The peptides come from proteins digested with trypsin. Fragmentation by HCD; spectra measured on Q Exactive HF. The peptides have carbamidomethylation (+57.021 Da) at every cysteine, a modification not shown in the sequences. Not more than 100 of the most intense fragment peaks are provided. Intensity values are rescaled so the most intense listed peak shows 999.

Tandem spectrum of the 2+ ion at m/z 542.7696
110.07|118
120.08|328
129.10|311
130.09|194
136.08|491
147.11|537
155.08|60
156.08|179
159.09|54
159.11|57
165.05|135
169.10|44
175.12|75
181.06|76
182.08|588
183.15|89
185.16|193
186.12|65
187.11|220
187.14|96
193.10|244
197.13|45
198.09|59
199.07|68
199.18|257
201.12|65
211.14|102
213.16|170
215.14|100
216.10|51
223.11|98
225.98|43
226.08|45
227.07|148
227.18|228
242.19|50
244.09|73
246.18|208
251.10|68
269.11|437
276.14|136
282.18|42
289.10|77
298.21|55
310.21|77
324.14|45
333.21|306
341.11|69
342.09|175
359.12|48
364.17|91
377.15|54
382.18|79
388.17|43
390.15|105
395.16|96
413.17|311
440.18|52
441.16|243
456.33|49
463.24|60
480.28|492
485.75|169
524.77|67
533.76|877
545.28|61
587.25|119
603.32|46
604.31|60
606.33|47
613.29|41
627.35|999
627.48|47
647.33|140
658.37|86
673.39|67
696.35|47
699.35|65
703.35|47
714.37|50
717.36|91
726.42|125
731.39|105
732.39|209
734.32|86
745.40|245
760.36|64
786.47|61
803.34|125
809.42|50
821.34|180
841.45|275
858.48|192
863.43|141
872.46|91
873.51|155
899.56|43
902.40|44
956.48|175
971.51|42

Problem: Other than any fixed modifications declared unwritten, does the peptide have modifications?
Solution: No reportable modification.

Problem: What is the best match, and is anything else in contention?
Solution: QDDVFFSVK, 99%

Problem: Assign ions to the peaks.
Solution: 120.08 immonium F, 129.10 y1-H2O, 130.09 y1-NH3, 147.11 y1, 216.10 a2, 226.08 b2-H2O, 227.07 b2-NH3, 244.09 b2, 246.18 y2, 333.21 y3, 341.11 b3-H2O, 342.09 b3-NH3, 359.12 b3, 364.17 FFS-H2O internal, 382.18 FFS internal, 440.18 b4-H2O, 441.16 b4-NH3, 480.28 y4, 533.76 parent-H2O++, 587.25 b5-H2O, 627.35 y5, 726.42 y6, 734.32 b6-H2O, 821.34 b7-H2O, 841.45 y7, 956.48 y8

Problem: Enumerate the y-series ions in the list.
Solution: y1, y2, y3, y4, y5, y6, y7 and y8.

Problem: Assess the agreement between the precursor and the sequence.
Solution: The calculated m/z comes out at 542.7691, for an error of +0.9 ppm.

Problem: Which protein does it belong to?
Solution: Putative fibrinogen alpha chain-like (SMAX5B_004442, A0A2U9B054), residues 247 to 255 (not unique: other genes encoding it, 2).